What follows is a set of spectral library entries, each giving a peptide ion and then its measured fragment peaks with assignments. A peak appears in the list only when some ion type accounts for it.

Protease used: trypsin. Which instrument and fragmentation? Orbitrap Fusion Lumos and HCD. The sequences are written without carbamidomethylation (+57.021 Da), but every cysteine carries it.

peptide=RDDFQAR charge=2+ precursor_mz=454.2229
101.071[0.13] <Imm-Q>; 112.087[0.23] <Imm-R-17>; 120.080[0.20] <Imm-F>; 158.092[0.36] <y1-17>; 175.118[0.92] <y1>
229.129[0.17] <y2-17>; 272.134[0.17] <b2>; 370.135[0.15] <b3-17>; 387.161[0.74] <b3>; 445.708[1.00] <precursor-17^2>
517.198[0.12] <b4-17>; 521.281[0.65] <y4>; 534.228[0.37] <b4>; 634.291[0.13] <a5>; 636.307[0.32] <y5>
645.260[0.17] <b5-17>; 662.286[0.40] <b5>; 705.328[0.30] <a6>; 716.297[0.14] <b6-17>; 733.323[0.25] <b6>
751.333[0.44] <y6>
Confidence: 0.99

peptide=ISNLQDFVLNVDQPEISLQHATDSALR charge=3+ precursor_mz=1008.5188
173.127[0.09] <a2>; 175.118[0.21] <y1>; 186.123[0.10] <NV-28 internal>; 200.138[0.13] <NL-28 internal>; 201.122[0.13] <b2>
202.081[0.13] <SN internal>; 214.117[0.13] <NV internal>; 227.101[0.12] <PE internal>; 228.133[0.25] <NL internal>; 242.149[0.09] <LQ internal>
244.091[0.17] <QD internal>; 263.101[0.12] <DF internal>; 288.202[0.09] <y2>; 297.154[0.26] <b3-18>; 315.165[0.64] <b3>
327.201[0.16] <VLN internal>; 329.144[0.09] <NVD internal>; 340.185[0.11] <PEI internal>; 357.175[0.11] <LQD internal>; 362.169[0.19] <DFV internal>
391.160[0.12] <QDF internal>; 400.253[0.18] <a4>; 428.249[0.15] <b4>; 442.228[0.11] <LNVD internal>; 443.225[0.09] <SNLQ internal>
446.270[0.45] <y4>; 457.202[0.10] <NVDQ internal>; 471.218[0.11] <NLQD internal>; 490.228[0.12] <QDFV internal>; 662.344[0.23] <y6>
671.335[0.09] <b6>; 733.381[0.29] <y7>; 769.399[0.44] <y14^2>; 769.900[0.47] <y14^2+i>; 824.419[0.14] <y15-18^2>
824.919[0.39] <y15-17^2>; 870.439[0.49] <y8>; 890.938[0.12] <y16^2>; 981.472[0.09] <y9-17>; 997.495[0.11] <y18^2>
997.997[0.18] <y18^2+i>; 998.497[0.37] <y9>; 1054.037[0.19] <y19^2>; 1111.577[0.20] <y10>; 1198.613[0.59] <y11>
1311.695[0.22] <y12>; 1520.768[0.12] <y14-17>; 1537.789[1.00] <y14>; 1648.820[0.09] <y15-17>; 1665.843[0.11] <y15>
1666.847[0.14] <y15+i>; 1780.872[0.22] <y16>
Confidence: 0.99

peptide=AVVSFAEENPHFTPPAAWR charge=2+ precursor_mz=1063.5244
171.112[0.17] <b2>; 175.118[0.17] <y1>; 187.107[0.06] <VS internal>; 235.118[0.10] <PH internal>; 240.133[0.05] <PAA internal>
244.092[0.06] <EN internal>; 270.180[0.12] <b3>; 339.202[0.12] <b4-18>; 357.212[0.09] <b4>; 361.197[0.07] <y2>
405.211[0.06] <VSFA internal>; 486.267[0.06] <b5-18>; 590.303[0.08] <y10^2>; 600.322[0.08] <y5>; 680.350[0.11] <y6-17>
697.376[1.00] <y6>; 767.366[0.06] <y13-18^2>; 798.424[0.44] <y7>; 833.401[0.05] <b8>; 928.934[0.09] <y16^2>
945.492[0.36] <y8>; 978.472[0.06] <y17^2>; 1055.012[0.08] <precursor-17^2>; 1082.549[0.19] <y9>; 1162.586[0.06] <y10-17>
1179.602[0.94] <y10>; 1181.556[0.12] <b11>; 1276.619[0.05] <y11-17>; 1293.642[0.30] <y11>; 1300.633[0.10] <a12>
1328.627[0.11] <b12>; 1422.687[0.18] <y12>; 1429.672[0.12] <b13>; 1551.731[0.21] <y13>; 1622.763[0.22] <y14>
1769.836[0.06] <y15>; 1856.870[0.13] <y16>
Confidence: 0.99

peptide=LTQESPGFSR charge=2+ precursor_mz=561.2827
175.119[0.26] <y1>; 187.144[0.54] <a2>; 197.128[0.25] <b2-18>; 212.103[0.15] <TQ-18 internal>; 215.139[0.32] <b2>
230.113[0.37] <TQ internal>; 240.098[0.26] <QE-18 internal>; 258.108[0.23] <QE internal>; 262.151[0.21] <y2>; 282.150[0.22] <y5^2>
325.187[0.19] <b3-18>; 327.130[0.09] <QES-18 internal>; 345.141[0.08] <QES internal>; 359.156[0.09] <TQE internal>; 445.212[0.34] <y8-18^2>
466.241[0.15] <y4>; 546.267[0.07] <y5-17>; 563.293[1.00] <y5>; 650.325[0.86] <y6>; 761.357[0.11] <y7-18>
779.368[0.85] <y7>; 889.415[0.07] <y8-18>; 890.402[0.21] <y8-17>; 907.426[0.57] <y8>; 1008.473[0.13] <y9>
Confidence: 0.99